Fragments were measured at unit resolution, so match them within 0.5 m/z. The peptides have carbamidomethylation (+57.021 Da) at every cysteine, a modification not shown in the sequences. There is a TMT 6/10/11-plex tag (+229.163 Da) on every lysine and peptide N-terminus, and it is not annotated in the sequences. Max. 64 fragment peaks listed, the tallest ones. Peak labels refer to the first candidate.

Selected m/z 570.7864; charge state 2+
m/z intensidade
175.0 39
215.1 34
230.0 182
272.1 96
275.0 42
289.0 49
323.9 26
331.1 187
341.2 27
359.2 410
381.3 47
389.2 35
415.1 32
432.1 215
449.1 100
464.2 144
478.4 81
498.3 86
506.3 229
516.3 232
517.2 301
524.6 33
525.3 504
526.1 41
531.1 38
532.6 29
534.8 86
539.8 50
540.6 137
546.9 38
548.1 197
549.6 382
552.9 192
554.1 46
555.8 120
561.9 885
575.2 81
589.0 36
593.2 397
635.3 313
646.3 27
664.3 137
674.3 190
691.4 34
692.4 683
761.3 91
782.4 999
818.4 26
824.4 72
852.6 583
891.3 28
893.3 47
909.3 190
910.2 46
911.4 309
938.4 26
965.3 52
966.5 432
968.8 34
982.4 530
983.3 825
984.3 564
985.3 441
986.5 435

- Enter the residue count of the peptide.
  Peptide length = 8 residues.

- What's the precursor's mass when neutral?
  1139.558 Da, i.e. (m/z − 1.00728) × 2.

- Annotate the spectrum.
  y1 175.0, y2-17 215.1, y3-17 272.1, y3 289.0, a1 331.1, b1 359.2, y4-17 432.1, y4 449.1, a2 478.4, b2 506.3, y5-17 531.1, y5 548.1, parent-18^2+ 561.9, b3-18 575.2, b3 593.2, y6 635.3, a4 664.3, b4-18 674.3, b4 692.4, y7 782.4, a5 824.4, b5 852.6, b6-18 891.3, b6 909.3, b6 isotope 910.2, a7 938.4, b7 966.5

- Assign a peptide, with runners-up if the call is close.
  {"EFSVCGGR": 0.99}

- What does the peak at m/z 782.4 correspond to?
  That peak, m/z 782.4, is y7: the last 7 residues (FSVCGGR), charge 1+.

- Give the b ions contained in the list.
  b1, b2, b3, b4, b5, b6 and b7.